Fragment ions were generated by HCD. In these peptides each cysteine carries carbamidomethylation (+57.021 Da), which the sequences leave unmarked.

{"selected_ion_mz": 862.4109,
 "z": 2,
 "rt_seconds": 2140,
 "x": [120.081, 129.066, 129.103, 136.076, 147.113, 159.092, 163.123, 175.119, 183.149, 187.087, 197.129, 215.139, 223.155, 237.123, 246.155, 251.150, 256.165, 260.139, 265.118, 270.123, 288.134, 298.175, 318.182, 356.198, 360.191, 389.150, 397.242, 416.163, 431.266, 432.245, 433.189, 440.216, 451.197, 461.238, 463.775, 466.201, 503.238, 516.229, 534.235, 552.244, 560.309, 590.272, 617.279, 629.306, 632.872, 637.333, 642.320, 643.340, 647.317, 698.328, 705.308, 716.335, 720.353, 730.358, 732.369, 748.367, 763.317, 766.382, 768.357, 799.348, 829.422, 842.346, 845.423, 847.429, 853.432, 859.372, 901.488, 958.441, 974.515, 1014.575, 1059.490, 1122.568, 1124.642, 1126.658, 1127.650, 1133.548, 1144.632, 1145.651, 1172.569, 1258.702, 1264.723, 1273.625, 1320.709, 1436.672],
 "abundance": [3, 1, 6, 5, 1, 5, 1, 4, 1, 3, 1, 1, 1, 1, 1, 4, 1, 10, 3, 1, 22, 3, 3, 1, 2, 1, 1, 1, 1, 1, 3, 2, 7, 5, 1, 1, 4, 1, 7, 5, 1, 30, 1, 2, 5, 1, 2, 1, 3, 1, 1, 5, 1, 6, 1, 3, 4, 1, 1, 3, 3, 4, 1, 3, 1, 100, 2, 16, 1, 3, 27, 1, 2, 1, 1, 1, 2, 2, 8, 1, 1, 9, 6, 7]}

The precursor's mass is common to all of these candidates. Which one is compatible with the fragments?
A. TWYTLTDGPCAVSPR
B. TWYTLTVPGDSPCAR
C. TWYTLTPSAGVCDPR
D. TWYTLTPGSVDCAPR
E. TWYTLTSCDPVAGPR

Choice B, TWYTLTVPGDSPCAR. Looking at matched b and y ions, we get 10 for A, 14 for B, 10 for C, 11 for D and 11 for E.

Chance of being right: 0.99
Ions assigned:
* 136.076 = imm. Y
* 159.092 = imm. W
* 175.119 = y1
* 197.129 = internal-VP
* 215.139 = internal-TL
* 237.123 = internal-YT-CO
* 246.155 = y2
* 260.139 = a2
* 265.118 = internal-YT
* 270.123 = b2-H2O
* 288.134 = b2
* 298.175 = internal-TVP
* 433.189 = b3-H2O
* 451.197 = b3
* 503.238 = y4
* 534.235 = b4-H2O
* 552.244 = b4
* 590.272 = y5
* 647.317 = b5-H2O
* 748.367 = b6-H2O
* 766.382 = b6
* 842.346 = y8-NH3
* 847.429 = b7-H2O
* 859.372 = y8
* 958.441 = y9
* 1059.490 = y10
* 1172.569 = y11
* 1273.625 = y12
* 1436.672 = y13